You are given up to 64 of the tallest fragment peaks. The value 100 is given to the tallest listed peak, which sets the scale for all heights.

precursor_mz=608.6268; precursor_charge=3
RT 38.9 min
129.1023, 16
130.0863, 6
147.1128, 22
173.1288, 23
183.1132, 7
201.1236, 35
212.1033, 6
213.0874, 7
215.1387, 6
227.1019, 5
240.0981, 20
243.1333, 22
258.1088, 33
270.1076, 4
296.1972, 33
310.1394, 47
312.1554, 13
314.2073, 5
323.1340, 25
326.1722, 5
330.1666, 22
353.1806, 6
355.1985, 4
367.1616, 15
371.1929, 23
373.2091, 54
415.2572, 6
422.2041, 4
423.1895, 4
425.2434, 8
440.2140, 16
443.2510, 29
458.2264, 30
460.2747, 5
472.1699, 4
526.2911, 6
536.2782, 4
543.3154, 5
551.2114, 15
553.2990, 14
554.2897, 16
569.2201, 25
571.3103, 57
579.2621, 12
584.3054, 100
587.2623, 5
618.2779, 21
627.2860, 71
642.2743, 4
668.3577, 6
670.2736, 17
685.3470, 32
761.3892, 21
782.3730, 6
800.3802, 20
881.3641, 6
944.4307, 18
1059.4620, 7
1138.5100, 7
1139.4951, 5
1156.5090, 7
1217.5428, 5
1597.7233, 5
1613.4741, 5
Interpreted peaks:
| m/z | ion |
|---|---|
| 129.1023 | y1-18 |
| 130.0863 | y1-17 |
| 147.1128 | y1 |
| 173.1288 | a2 |
| 183.1132 | b2-18 |
| 201.1236 | b2 |
| 212.1033 | int PN |
| 213.0874 | int PN(deam) |
| 215.1387 | int LE-28 |
| 227.1019 | int PE |
| 240.0981 | int EQ-18 |
| 243.1333 | int LE |
| 258.1088 | int EQ |
| 270.1076 | int PN(deam)G |
| 296.1972 | b3-18 |
| 310.1394 | int PPN(deam) |
| 312.1554 | int SLE-18 |
| 314.2073 | b3 |
| 330.1666 | int SLE |
| 353.1806 | int LEQ-18 |
| 355.1985 | y3-18 |
| 367.1616 | int PPN(deam)G |
| 371.1929 | int LEQ |
| 373.2091 | y3 |
| 415.2572 | a4 |
| 425.2434 | b4-18 |
| 443.2510 | b4 |
| 458.2264 | int SLEQ |
| 472.1699 | int PN(deam)GSD |
| 543.3154 | a5 |
| 553.2990 | b5-18 |
| 554.2897 | b5-17 |
| 569.2201 | int PPN(deam)GSD |
| 571.3103 | b5 |
| 584.3054 | y5 |
| 618.2779 | y12-18^2 |
| 627.2860 | y12^2 |
| 668.3577 | b6 |
| 685.3470 | y6 |
| 782.3730 | y7-18 |
| 800.3802 | y7 |
| 944.4307 | y9 |
| 1059.4620 | y10 |
| 1138.5100 | y11-18 |
| 1139.4951 | y11-17 |
| 1156.5090 | y11 |
Candidates, best first:
#1 ISLEQPPN(deam)GSDTPNPEK 99%
PTMs: deamidation on N8; Explained intensity: 85%; From protein: Probable ATP-dependent RNA helicase DDX20 (DDX20, Q9UHI6); Position in protein: 694-710; Measured neutral mass: 1822.859 Da; Order taken from the database: I1-S2, G9-S10, P13-N14, P15-E16

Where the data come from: Taxon: Homo sapiens. Peptides were generated by digestion with trypsin. The method of fragmentation was HCD.